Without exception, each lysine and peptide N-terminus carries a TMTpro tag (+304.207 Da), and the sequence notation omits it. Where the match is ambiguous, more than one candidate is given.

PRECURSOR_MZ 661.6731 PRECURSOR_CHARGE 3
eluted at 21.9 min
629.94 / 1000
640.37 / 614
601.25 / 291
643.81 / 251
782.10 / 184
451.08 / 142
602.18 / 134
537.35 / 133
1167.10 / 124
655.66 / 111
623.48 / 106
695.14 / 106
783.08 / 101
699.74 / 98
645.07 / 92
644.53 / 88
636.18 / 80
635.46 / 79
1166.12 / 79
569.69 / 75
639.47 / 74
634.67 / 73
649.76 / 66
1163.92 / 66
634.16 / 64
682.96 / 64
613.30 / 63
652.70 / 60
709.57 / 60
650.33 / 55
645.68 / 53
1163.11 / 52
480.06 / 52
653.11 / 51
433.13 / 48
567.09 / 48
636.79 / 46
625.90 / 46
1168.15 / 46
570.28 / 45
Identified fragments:
m/z 451.08: y1
m/z 695.14: y3
m/z 782.10: y4
m/z 570.28: b2
m/z 480.06: b5^2
m/z 537.35: b6^2
m/z 601.25: b7^2
m/z 645.07: b8^2
m/z 636.18: b8-NH3^2 or b8-H2O^2
m/z 655.66: precursor-H2O^3
m/z 783.08: y4 M+1
Match: QHIEM[+15.9949]NQSEDK (near certain, 99%)
Mods: oxidation on M5
Formula: C70[13C]14H137N19[15N]4O29S
Monoisotopic mass: 1982.0024 Da
Precursor mass error: -2.5 ppm
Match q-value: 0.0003
Neutral mass: 1981.997 Da
Order not fixed by the main ion series: Q1-H2, I3-M5, E9-D10

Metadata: In terms of species, the sample is from Bacillus phage SPO1. Experimental condition: material: phage-infected cell lysate; extract: soluble protein after heat treatment (PISA); multiplexed conditions: buffer control, 3′3′-cGAMP 200 µM, 3′3′-cGG 200 µM; heat gradient 48–58 °C. Proteolytic enzyme: trypsin. Spectra were acquired by CID fragmentation; the instrument was Orbitrap Eclipse. Fragment masses are of low resolution, good to about 0.5 m/z.